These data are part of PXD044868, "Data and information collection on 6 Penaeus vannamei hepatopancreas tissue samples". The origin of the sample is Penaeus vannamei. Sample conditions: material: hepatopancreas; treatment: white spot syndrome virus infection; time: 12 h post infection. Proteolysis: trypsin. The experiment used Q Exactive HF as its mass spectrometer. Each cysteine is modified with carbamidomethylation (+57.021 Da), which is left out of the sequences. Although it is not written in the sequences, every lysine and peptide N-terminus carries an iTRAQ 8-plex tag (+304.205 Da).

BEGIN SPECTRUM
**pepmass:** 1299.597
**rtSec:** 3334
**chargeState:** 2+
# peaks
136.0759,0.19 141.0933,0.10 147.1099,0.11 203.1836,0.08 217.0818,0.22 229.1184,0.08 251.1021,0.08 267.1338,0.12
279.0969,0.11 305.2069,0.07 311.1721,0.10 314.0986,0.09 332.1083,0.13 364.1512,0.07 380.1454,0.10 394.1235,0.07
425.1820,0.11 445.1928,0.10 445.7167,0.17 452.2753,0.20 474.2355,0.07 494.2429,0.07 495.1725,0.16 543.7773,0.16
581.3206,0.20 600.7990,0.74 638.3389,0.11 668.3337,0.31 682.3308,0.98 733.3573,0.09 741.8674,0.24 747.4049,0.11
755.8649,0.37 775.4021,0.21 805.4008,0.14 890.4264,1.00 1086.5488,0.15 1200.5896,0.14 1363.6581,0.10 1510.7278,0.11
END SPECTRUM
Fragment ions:
ion	m/z
y2	267.1338
b1	452.2753
b2	581.3206
b3	638.3389
b4	775.4021
b5	890.4264
b7	1086.5488
b8	1200.5896
b9	1363.6581
b9(2+)	682.3308
b10	1510.7278
b10(2+)	755.8649
b11(2+)	805.4008
y3-18	364.1512
a4	747.4049
int(DT)	217.0818
int(LD)	229.1184
int(DY-28)	251.1021
int(DY)	279.0969
int(PVN)	311.1721
int(DTD-18)	314.0986
int(DTD)	332.1083
int(TDY)	380.1454
int(DYD)	394.1235
int(NYF)	425.1820
int(LDTD)	445.1928
int(PVNY)	474.2355
int(DTDY)	495.1725
imm Y	136.0759
Assignment: FEGHDPVNYFVLDTDYDTF [0.99]
PTMs: only the fixed ones
Matched intensity: 72%
Backbone bonds with an ion: 11 of 18
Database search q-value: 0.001
Species: Penaeus vannamei
Specificity: one end was not made by the enzyme